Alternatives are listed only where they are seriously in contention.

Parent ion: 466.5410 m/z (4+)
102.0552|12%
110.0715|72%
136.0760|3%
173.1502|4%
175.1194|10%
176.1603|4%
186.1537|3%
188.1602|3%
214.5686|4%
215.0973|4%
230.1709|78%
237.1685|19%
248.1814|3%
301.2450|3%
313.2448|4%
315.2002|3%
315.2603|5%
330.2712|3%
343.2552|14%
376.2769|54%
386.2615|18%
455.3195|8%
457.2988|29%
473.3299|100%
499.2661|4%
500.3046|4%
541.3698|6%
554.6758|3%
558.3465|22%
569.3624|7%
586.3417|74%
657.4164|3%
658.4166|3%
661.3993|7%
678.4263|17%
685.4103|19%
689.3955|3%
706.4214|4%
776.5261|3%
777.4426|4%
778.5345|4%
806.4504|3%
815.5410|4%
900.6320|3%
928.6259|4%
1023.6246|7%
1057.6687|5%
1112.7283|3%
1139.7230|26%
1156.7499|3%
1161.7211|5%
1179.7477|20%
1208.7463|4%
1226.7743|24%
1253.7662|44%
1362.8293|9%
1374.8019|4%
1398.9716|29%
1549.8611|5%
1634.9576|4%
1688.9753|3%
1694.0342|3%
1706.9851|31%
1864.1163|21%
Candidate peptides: {"[TMT6plex]-LNEVPK[TMT6plex]NHPK[TMT6plex]": "99%"}
Modified residues: a TMT 6/10/11-plex tag on the N-terminus, a TMT 6/10/11-plex tag on K6 and a TMT 6/10/11-plex tag on K10
Chemical formula: C76[13C]12H146N19[15N]3O21
Calculated monoisotopic mass: 1862.1347 Da
Error: +0.1 ppm
Share of listed intensity explained: 65%
Bonds covered: 8 of 9
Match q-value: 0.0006
Protein: Serine/threonine-protein kinase N2 (PKN2, Q16513)
Location: 279-288
Taxon: Homo sapiens
Measured neutral mass: 1862.135 Da
Order taken from the database: P5-K6
Peak assignments:
y2	473.3299
intact tag	230.1709
b3	586.3417
immonium H	110.0715
y1	376.2769
b7	1253.7662
b2	457.2988
b6	1139.7230
a3	558.3465
y2(2+)	237.1685
b4	685.4103
b1	343.2552
immonium E	102.0552
y2-H2O	455.3195
int(PK[TMT6plex]N)	569.3624
y6-NH3	1161.7211
a1	315.2603
y4-H2O	706.4214
a4	657.4164

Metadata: Derived from Homo sapiens. Sample conditions: strain: iPSC line with NKX2-1 GFP and SFTPC tdTomato reporters; material: iPSC-derived alveolar epithelial type 2 cells; genotype: doxycycline-inducible KRAS G12D in AAVS1; extract: whole proteome; tmt mix: doxycycline vs vehicle. The enzyme used for digestion was trypsin. Instrument of acquisition: Q Exactive HF-X. Peaks come from MaxQuant's processed lists, in which most multiply charged fragments are given as 1+.